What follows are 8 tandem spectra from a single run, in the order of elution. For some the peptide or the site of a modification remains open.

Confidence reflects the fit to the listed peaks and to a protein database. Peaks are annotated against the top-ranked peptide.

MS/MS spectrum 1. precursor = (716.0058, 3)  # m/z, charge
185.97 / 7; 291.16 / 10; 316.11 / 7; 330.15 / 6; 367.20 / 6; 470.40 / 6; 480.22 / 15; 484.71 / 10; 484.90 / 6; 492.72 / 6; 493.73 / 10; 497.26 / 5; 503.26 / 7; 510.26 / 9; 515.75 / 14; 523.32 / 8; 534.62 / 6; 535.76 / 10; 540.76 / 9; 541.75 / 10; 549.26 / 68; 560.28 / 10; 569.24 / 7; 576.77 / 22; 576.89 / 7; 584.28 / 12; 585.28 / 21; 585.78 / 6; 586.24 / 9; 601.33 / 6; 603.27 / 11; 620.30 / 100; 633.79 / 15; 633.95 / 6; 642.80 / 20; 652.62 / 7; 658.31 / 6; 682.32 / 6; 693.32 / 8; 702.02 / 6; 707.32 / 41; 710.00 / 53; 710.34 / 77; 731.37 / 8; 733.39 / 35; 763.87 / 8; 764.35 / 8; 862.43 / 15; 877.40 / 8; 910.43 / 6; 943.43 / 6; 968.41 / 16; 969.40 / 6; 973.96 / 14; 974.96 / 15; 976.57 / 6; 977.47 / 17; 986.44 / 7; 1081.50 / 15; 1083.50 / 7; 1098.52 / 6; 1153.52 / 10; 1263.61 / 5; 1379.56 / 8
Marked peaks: no ion series assigned
Plausible peptides: unassigned

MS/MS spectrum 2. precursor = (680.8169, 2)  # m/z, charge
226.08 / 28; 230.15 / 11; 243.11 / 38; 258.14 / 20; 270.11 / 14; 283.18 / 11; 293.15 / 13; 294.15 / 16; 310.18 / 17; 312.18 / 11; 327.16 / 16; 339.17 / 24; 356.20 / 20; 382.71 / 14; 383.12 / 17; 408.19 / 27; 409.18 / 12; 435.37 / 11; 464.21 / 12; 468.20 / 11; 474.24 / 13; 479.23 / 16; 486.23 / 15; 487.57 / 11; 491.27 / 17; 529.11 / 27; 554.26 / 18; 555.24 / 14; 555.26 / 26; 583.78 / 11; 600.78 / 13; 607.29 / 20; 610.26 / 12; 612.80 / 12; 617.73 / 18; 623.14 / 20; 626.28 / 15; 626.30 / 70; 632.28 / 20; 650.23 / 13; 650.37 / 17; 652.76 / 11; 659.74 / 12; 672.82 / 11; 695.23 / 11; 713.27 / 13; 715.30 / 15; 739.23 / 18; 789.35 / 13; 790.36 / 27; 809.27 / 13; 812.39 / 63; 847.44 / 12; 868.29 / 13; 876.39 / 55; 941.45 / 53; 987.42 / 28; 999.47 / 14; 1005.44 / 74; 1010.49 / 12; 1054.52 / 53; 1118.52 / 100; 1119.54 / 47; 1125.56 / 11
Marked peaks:
226.08	b(2)-NH3
243.11	b(2)
294.15	y(2)
339.17	b(3)-NH3
356.20	b(3)
408.19	y(3)
468.20	b(4)-NH3
491.27	y(4)-CH4SO
554.26	b(5)-H2O
555.24	b(5)-NH3
555.26	y(4)
626.30	y(5)
789.35	y(6)
812.39	y(7)-CH4SO
876.39	y(7)
987.42	y(8)-H2O
1005.44	y(8)
1054.52	y(9)-CH4SO
1118.52	y(9)
1125.56	y(10)-CH4SO
Plausible peptides:
1) (cam)-NALESYAFNM(ox)K (confidence 50%)

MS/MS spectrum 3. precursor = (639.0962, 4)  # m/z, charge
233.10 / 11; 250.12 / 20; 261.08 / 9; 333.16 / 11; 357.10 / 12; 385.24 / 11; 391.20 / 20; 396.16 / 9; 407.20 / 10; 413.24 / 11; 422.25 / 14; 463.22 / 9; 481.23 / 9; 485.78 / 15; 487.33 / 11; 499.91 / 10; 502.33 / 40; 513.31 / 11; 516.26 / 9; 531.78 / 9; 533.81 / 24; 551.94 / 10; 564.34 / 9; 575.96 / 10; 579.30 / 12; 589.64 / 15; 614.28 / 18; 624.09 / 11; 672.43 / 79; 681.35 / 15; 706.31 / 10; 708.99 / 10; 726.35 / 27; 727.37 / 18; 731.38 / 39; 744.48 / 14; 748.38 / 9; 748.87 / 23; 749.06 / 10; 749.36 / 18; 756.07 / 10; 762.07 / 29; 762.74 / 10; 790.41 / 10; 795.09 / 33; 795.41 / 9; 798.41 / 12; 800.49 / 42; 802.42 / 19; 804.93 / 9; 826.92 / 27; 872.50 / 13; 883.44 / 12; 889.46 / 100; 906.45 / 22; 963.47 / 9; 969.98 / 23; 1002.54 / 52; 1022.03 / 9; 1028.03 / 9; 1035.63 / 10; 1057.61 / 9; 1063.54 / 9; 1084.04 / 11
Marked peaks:
413.24	int(GLLE)
502.33	y(4)
513.31	b(4)
672.43	y(6)
748.87	b(12)^2+
762.07	y(21)^3+
795.09	y(22)^3+
798.41	b(13)^2+
800.49	y(8)
826.92	b(14)^2+
969.98	b(18)^2+
1057.61	y(11)
Plausible peptides:
1) (cam)-IVSRPEELREDDVGTGAGLLEIK (confidence 25%)

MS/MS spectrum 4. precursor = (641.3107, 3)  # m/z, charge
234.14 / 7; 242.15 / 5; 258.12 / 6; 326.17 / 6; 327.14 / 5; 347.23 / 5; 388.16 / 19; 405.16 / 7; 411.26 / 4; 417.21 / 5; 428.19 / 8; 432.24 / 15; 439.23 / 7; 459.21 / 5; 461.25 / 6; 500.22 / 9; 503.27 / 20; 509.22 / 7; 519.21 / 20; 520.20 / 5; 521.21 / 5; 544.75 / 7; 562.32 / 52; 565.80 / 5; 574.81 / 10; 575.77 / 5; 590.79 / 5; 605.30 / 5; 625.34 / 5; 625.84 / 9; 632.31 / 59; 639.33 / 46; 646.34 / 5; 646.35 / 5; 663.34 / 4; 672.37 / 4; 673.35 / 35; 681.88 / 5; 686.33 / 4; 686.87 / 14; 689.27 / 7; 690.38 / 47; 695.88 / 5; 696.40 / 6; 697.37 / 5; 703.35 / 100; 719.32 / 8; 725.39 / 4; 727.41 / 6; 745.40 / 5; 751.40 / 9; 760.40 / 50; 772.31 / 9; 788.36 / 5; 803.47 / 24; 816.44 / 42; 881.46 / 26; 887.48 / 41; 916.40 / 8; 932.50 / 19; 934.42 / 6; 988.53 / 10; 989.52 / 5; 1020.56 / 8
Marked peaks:
388.16	b(3)
405.16	int(C(cam)ML)
432.24	y(3)
503.27	y(4)
519.21	b(4)
632.31	y(5)
686.33	y(6)-NH3
703.35	y(6)
719.32	b(6)
816.44	y(7)
887.48	y(8)
916.40	b(8)-H2O
934.42	b(8)
988.53	y(9)
Plausible peptides:
1) (cam)-AVC(cam)MLSNTTAIAEAWAR (confidence 70%)

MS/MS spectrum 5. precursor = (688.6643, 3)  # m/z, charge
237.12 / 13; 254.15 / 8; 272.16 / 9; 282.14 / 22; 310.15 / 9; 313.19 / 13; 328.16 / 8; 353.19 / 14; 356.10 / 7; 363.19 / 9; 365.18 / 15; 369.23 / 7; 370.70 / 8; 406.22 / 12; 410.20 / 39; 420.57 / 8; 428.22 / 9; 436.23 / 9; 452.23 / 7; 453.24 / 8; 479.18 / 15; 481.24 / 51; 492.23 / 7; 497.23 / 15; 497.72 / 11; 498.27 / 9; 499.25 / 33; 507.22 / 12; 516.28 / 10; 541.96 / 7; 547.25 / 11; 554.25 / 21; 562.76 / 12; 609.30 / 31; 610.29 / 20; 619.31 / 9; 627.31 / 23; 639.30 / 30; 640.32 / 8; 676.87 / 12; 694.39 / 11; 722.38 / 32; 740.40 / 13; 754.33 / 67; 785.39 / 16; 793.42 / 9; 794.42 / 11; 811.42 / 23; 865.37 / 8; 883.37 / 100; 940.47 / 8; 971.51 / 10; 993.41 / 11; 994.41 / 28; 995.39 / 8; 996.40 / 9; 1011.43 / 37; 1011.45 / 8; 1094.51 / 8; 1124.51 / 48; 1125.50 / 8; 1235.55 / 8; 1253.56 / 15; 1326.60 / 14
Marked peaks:
272.16	a(2)
282.14	b(2)-H2O
313.19	int(LQA)
328.16	int(QAQ)
363.19	y(3)
410.20	b(3)-H2O
428.22	b(3)
479.18	int(DFES)
481.24	b(4)-H2O
492.23	y(4)
499.25	b(4)
554.25	y(9)-NH3^2+
562.76	y(9)^2+
609.30	b(5)-H2O
610.29	b(5)-NH3
627.31	b(5)
639.30	y(5)
722.38	b(6)-H2O
740.40	b(6)
754.33	y(6)
793.42	b(7)-H2O
794.42	b(7)-NH3
811.42	b(7)
865.37	y(7)-H2O
883.37	y(7)
940.47	b(8)
993.41	y(8)-H2O
994.41	y(8)-NH3
1011.43	y(8)
1124.51	y(9)
1235.55	y(10)-H2O
1253.56	y(10)
Plausible peptides:
1) E(cam)LQAQIAELQEDFESEK (confidence 40%)
2) (cam)-ELQAQIAELQEDFESEK (confidence 10%)

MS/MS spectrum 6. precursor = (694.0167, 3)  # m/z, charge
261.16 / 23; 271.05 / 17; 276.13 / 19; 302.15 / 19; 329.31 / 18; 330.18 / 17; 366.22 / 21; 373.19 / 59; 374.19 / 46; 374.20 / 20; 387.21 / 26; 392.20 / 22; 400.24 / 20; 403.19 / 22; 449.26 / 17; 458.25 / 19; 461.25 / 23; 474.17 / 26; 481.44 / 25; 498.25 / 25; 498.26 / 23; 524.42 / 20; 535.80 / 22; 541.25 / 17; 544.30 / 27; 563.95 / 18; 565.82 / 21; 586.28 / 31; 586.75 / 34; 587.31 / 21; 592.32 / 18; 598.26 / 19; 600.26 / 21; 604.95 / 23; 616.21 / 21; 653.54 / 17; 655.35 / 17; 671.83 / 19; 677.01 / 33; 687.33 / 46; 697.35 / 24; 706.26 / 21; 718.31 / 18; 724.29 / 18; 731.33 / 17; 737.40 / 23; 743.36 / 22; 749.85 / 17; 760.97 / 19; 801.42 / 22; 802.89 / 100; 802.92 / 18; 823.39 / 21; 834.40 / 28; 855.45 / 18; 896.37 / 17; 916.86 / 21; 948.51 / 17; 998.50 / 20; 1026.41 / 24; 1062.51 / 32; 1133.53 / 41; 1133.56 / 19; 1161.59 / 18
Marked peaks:
261.16	b(2)
330.18	b(3)-H2O
373.19	int(QPF)
458.25	b(4)-H2O
586.28	y(5)
671.83	y(12)-H2O^2+
687.33	y(6)
802.89	y(14)^2+
834.40	y(7)
1062.51	y(9)
1133.53	y(10)
Plausible peptides:
1) FLSQPFQVAEVFTGH(cam)MGK (confidence 25%)
2) FLSQPFQVAEVFTGHM(cam)GK (confidence 15%)

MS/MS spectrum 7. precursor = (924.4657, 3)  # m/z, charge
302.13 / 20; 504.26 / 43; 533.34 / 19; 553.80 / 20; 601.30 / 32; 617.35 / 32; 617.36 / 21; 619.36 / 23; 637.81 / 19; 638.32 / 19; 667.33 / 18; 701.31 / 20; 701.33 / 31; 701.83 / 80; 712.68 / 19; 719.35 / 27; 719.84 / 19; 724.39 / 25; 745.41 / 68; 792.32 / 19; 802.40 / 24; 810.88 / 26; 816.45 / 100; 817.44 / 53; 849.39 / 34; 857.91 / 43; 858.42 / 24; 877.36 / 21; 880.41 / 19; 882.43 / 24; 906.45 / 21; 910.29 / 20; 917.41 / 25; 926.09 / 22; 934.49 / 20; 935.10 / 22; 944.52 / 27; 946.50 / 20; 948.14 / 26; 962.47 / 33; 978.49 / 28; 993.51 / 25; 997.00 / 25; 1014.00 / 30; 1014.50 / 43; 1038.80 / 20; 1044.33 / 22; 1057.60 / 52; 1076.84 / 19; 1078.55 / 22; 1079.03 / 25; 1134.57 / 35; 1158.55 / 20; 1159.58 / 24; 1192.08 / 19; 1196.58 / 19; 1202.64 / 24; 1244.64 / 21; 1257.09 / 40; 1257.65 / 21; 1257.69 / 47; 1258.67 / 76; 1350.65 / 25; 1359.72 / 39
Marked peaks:
504.26	y(4)
617.35	y(5)
701.33	b(12)^2+
745.41	y(6)
802.40	b(7)
816.45	y(7)
849.39	b(15)-NH3^2+
857.91	b(15)^2+
917.41	b(8)
944.52	y(8)
978.49	b(17)^2+
1014.00	b(18)^2+
1014.50	b(18)^2+ iso1
1057.60	y(9)
1134.57	b(20)^2+
1158.55	b(10)
1192.08	b(21)^2+
1257.65	y(11)
Plausible peptides:
1) (cam)-KLDGETTDLQDQIAELQAQIDELK (confidence 45%)
2) KLDGE(cam)TTDLQDQIAELQAQIDELK (confidence 10%)
3) KLD(cam)GETTDLQDQIAELQAQIDELK (confidence 10%)

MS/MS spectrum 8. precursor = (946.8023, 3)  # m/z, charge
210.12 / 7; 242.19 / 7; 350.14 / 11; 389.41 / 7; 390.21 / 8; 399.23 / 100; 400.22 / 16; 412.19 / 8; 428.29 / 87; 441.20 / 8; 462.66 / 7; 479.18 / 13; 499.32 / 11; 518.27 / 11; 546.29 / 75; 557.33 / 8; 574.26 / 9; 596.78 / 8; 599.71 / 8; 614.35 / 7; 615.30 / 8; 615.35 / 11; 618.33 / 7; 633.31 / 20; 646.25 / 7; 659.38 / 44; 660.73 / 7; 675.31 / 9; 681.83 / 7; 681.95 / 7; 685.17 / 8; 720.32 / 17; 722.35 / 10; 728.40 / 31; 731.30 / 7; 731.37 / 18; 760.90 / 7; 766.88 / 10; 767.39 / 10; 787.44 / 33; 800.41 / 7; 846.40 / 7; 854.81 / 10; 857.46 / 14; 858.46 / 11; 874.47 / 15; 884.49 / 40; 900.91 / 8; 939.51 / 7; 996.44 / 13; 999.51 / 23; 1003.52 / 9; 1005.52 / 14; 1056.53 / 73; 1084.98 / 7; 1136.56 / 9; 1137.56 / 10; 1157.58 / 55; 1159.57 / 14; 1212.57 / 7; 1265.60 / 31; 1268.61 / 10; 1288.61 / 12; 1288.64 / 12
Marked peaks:
242.19	a(2)
350.14	int(SFD)
390.21	int(EFL)
399.23	b(3)
428.29	y(4)
479.18	int(SFDE)
499.32	y(5)
546.29	b(4)
614.35	y(6)
659.38	b(5)
722.35	y(15)-NH3^2+
728.40	y(7)
787.44	b(6)
874.47	b(7)
884.49	y(9)
999.51	y(10)
1003.52	b(8)-H2O
1056.53	y(11)
1136.56	b(9)
1137.56	b(9) iso1
1157.58	y(12)
1265.60	b(10)
1288.61	y(13)
Plausible peptides:
1) (cam)-IVEFLQSFDEITAMTGDGVNDAPALK (confidence 75%)

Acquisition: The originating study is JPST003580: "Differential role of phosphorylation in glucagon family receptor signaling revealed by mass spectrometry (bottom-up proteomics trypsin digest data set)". The sample was sourced from Homo sapiens. Recorded for this sample: strain: FreeStyle 293-F; material: cells; treatment: vehicle (DMSO); time: 10 min. The proteins were cleaved with trypsin.